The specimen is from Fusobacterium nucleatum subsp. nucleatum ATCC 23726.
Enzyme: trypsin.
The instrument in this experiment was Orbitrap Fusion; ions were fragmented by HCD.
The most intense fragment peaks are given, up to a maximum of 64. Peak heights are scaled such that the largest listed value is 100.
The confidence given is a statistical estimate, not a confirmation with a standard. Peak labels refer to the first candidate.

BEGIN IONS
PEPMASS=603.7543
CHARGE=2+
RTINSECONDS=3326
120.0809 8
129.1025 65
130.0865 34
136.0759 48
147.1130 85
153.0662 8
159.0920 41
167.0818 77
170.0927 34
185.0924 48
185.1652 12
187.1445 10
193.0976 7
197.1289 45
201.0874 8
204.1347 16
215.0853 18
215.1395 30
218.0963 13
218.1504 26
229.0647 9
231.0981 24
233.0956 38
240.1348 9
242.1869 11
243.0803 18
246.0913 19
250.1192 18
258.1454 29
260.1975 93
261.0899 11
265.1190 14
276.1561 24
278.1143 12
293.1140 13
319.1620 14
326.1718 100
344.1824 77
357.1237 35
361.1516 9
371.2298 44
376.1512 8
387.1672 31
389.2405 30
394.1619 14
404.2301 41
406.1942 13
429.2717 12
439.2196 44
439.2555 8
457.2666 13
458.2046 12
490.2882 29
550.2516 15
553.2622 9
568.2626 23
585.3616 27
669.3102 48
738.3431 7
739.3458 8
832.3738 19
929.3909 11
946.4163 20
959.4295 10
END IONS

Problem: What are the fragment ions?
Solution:
147.1130  y1
276.1561  y2
439.2196  y3
568.2626  y4
669.3102  y5
832.3738  y6
946.4163  y7
261.0899  b2
129.1025  y1-H2O
130.0865  y1-NH3
258.1454  y2-H2O
550.2516  y4-H2O
929.3909  y7-NH3
243.0803  b2-H2O
357.1237  b3-H2O
233.0956  a2
376.1512  internal YTE-H2O
394.1619  internal YTE
136.0759  imm. Y

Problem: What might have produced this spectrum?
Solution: EMNYTEYEK (0.99)

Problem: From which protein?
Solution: Probable D-serine dehydratase (dsdA, Q8RFX6), residues 29 to 37.

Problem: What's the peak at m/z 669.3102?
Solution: m/z: 669.3102 | Ion: y5 | Description: the last 5 residues (TEYEK), charge 1+

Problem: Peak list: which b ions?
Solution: b2.